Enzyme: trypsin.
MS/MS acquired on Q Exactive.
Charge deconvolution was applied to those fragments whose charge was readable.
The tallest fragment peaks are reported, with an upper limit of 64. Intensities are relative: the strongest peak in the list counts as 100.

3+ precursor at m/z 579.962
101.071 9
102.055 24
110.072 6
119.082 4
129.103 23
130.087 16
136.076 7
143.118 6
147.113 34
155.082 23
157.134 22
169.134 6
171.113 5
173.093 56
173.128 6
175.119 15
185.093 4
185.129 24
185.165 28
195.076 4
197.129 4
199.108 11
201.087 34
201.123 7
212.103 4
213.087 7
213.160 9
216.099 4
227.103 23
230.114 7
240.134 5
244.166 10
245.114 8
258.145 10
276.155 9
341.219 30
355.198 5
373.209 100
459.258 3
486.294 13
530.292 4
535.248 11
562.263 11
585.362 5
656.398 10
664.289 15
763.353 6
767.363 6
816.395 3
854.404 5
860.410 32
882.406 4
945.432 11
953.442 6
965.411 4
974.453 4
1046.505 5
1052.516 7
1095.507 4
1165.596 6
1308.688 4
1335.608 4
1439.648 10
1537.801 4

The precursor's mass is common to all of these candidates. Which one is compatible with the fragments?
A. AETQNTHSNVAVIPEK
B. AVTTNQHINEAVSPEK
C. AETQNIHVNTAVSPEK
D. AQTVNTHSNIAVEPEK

It's A: AETQNTHSNVAVIPEK.

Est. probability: 99%
Fragment assignments:
m/z 101.071: imm. Q
m/z 102.055: imm. E
m/z 110.072: imm. H
m/z 129.103: y(1)-H2O
m/z 130.087: y(1)-NH3
m/z 147.113: y(1)
m/z 173.093: a(2)
m/z 201.087: b(2)
m/z 258.145: y(2)-H2O
m/z 276.155: y(2)
m/z 355.198: y(3)-H2O
m/z 373.209: y(3)
m/z 486.294: y(4)
m/z 585.362: y(5)
m/z 656.398: y(6)
m/z 965.411: b(9)-H2O
m/z 1308.688: y(12)
m/z 1537.801: y(14)